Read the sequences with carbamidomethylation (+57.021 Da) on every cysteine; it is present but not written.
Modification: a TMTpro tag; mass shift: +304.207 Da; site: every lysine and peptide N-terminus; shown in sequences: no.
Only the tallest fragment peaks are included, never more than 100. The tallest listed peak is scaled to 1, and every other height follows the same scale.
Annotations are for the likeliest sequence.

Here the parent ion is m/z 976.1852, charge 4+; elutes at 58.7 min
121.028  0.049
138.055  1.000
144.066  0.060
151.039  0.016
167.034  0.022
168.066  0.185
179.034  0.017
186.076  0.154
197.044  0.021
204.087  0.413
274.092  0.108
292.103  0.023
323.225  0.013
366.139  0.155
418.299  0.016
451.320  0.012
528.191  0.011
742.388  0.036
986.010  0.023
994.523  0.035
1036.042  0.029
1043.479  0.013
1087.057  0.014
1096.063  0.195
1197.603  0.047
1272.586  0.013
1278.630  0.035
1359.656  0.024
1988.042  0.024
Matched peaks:
* 138.055 = ox HexNAc fragment
* 204.087 = ox HexNAc
* 1096.063 = Y1²⁺
* 168.066 = ox HexNAc-2H2O
* 366.139 = ox HexHexNAc
* 186.076 = ox HexNAc-H2O
* 274.092 = ox NeuAc-H2O
* 144.066 = ox HexNAc fragment
* 1197.603 = Y2²⁺
* 742.388 = y5
* 994.523 = Y0²⁺
* 1278.630 = Y3²⁺
* 1359.656 = Y4²⁺
* 1988.042 = Y0
* 292.103 = ox NeuAc
* 418.299 = b1
* 1272.586 = y10
* 1043.479 = y8
* 528.191 = ox Hex2HexNAc
Peptide call: LAN[+1913.6770]LTQGEDQYYLR (probable)
PTMs: an N-glycan of composition HexNAc4Hex5NeuAc1 on N3 | Calculated mass: 3900.7106 Da | Precursor mass error: +0.3 ppm | Matched intensity: 92% | Backbone bonds with an ion: 4 of 13 | Organism: Homo sapiens | Order not shown by the fragments: A2-L4, T5-Q6, G7-D9, Q10-R14

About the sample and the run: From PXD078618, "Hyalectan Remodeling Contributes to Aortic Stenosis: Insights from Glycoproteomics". The biological source of the sample is Homo sapiens. Sample details: material: aortic valve leaflet; extract: guanidine HCl extract, glycopeptide enriched (HILIC-Z); multiplexed groups: control valve, noncalcified and calcified regions of diseased valve, pooled reference. Proteolysis: trypsin. The peptide ions were fragmented by HCD; the mass spectrometer was Orbitrap Ascend.